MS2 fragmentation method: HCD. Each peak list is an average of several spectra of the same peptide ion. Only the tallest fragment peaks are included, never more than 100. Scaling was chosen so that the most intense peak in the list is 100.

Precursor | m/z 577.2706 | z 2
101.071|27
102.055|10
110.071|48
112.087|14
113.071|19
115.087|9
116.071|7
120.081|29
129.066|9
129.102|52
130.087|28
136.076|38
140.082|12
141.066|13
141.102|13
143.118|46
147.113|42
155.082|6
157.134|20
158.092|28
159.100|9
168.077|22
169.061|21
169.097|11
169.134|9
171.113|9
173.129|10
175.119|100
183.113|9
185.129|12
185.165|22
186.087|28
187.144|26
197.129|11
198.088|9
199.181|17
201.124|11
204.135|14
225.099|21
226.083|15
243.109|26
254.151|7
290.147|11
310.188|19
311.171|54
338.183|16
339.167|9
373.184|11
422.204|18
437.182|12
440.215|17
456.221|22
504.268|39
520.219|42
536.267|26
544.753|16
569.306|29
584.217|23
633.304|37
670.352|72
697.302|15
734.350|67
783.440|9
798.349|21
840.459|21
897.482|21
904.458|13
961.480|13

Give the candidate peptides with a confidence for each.
QGGITLM(ox)M(ox)DR (0.99)

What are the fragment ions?
a1 at 101.071, imm(R-NH3) at 112.087, a2 at 158.092, b2-H2O at 168.077, b2-NH3 at 169.061, y1 at 175.119, b2 at 186.087, b3-H2O at 225.099, b3-NH3 at 226.083, b3 at 243.109, y2 at 290.147, b4-H2O at 338.183, b4-NH3 at 339.167, y3-CH4SO at 373.184, y3 at 437.182, b5-NH3 at 440.215, y7++ at 456.221, y4-CH4SO at 520.219, y4 at 584.217, y5-CH4SO at 633.304, y5 at 697.302, y6-CH4SO at 734.350, y6 at 798.349, y8-CH4SO at 904.458, y9-CH4SO at 961.480

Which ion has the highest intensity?
That's y1 at m/z 175.119, in other words the last residue (R), charge 1+.

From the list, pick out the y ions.
y1, y2, y3, y4, y5, y6 and y7.

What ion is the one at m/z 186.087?
The peak at m/z 186.087 is b2: the first 2 residues (QG), charge 1+.

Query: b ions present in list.
b2 and b3.